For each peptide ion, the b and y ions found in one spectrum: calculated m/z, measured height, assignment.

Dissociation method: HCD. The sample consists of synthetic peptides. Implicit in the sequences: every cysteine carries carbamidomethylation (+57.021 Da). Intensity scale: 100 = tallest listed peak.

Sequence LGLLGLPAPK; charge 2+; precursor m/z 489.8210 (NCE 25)
147.113 2 <y1>
171.113 11 <b2>
244.166 25 <y2>
284.197 58 <b3>
315.203 2 <y3>
348.226 2 <y7 2+>
397.281 12 <b4>
404.768 9 <y8 2+>
412.255 33 <y4>
433.279 1 <y9 2+>
454.302 9 <b5>
525.340 9 <y5>
567.386 7 <b6>
582.361 100 <y6>
664.439 1 <b7>
695.445 51 <y7>
735.476 4 <b8>
808.529 8 <y8>
832.529 1 <b9>
865.551 22 <y9>

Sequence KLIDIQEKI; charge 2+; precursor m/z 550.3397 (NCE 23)
132.102 11 <y1>
242.186 29 <b2>
260.197 28 <y2>
355.270 32 <b3>
389.239 13 <y3>
470.297 37 <b4>
484.792 34 <b8 2+>
486.292 2 <y8 2+>
517.298 18 <y4>
583.381 27 <b5>
630.382 37 <y5>
711.440 29 <b6>
745.409 42 <y6>
840.483 82 <b7>
858.493 100 <y7>
968.578 19 <b8>
971.577 77 <y8>

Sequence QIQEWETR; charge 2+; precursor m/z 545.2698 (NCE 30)
175.119 10 <y1>
242.150 17 <b2>
276.167 34 <y2>
296.148 4 <y4 2+>
370.208 3 <b3>
405.209 38 <y3>
424.698 5 <y6 2+>
481.241 7 <y7 2+>
499.251 1 <b4>
591.289 70 <y4>
720.331 67 <y5>
814.373 1 <b6>
848.390 100 <y6>
961.474 8 <y7>

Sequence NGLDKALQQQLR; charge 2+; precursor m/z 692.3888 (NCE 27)
172.072 24 <b2>
175.119 23 <y1>
285.156 37 <b3>
288.203 7 <y2>
400.183 31 <b4>
416.262 11 <y3>
492.801 42 <y8 2+>
528.278 17 <b5>
544.320 28 <y4>
550.315 37 <y9 2+>
599.315 29 <b6>
606.857 27 <y10 2+>
635.367 36 <y11 2+>
672.379 53 <y5>
712.399 23 <b7>
785.463 67 <y6>
840.457 11 <b8>
856.500 100 <y7>
968.516 6 <b9>
984.595 33 <y8>
1096.575 3 <b10>
1099.622 59 <y9>
1209.659 9 <b11>

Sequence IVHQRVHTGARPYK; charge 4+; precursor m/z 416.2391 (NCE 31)
147.113 3 <y1>
213.160 5 <b2>
317.687 2 <y5 2+>
317.693 2 <b5 2+>
350.219 3 <b3>
396.722 4 <y7 2+>
407.229 3 <y3>
438.246 10 <y11 3+>
465.251 3 <y8 2+>
483.932 100 <y12 3+>
505.948 2 <b13 3+>
516.955 29 <y13 3+>
592.836 10 <y10 2+>
656.865 26 <y11 2+>
691.389 5 <y6>
725.395 2 <y12 2+>
792.436 7 <y7>

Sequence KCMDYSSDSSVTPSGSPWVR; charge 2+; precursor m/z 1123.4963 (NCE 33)
175.119 25 <y1>
420.173 6 <b3>
535.200 24 <b4>
557.319 20 <y4>
698.264 9 <b5>
701.373 9 <y6>
785.296 5 <b6>
885.458 100 <y8>
986.505 62 <y9>
987.355 17 <b8>
1085.574 15 <y10>
1172.606 8 <y11>
1259.638 35 <y12>
1361.535 8 <b12>
1374.665 7 <y13>
1458.588 7 <b13>
1461.697 8 <y14>
1548.729 22 <y15>

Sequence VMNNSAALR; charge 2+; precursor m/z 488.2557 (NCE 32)
175.119 9 <y1>
231.116 14 <b2>
288.203 3 <y2>
345.159 2 <b3>
359.240 8 <y3>
373.201 1 <y7 2+>
430.277 14 <y4>
438.721 3 <y8 2+>
517.309 20 <y5>
631.352 25 <y6>
745.395 100 <y7>
876.436 20 <y8>

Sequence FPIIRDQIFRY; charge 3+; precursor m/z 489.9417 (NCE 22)
182.081 1 <y1>
245.128 16 <b2>
299.671 1 <y4 2+>
314.202 1 <b5 2+>
338.182 1 <y2>
358.213 3 <b3>
371.716 1 <b6 2+>
435.745 1 <b7 2+>
485.251 3 <y3>
492.287 1 <b8 2+>
499.264 6 <y7 2+>
555.806 31 <y8 2+>
598.335 1 <y4>
612.348 100 <y9 2+>
660.875 77 <y10 2+>
726.393 1 <y5>
841.420 1 <y6>
870.483 1 <b7>

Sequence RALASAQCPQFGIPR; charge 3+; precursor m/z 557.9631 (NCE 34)
175.119 28 <y1>
272.172 33 <y2>
285.672 6 <b6 2+>
341.230 4 <b3>
349.701 7 <b7 2+>
385.256 5 <y3>
407.732 32 <y7 2+>
412.267 11 <b4>
429.716 12 <b8 2+>
442.277 44 <y4>
487.747 6 <y8 2+>
499.299 28 <b5>
570.336 37 <b6>
589.346 42 <y5>
698.394 69 <b7>
717.404 19 <y6>
814.457 100 <y7>
858.425 29 <b8>
974.488 14 <y8>

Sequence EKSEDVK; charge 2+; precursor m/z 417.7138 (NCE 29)
147.113 51 <y1>
246.181 100 <y2>
258.145 5 <b2>
345.177 3 <b3>
353.193 5 <y6 2+>
361.208 8 <y3>
474.219 1 <b4>
490.251 3 <y4>
577.283 61 <y5>
589.246 13 <b5>
688.315 1 <b6>
705.378 3 <y6>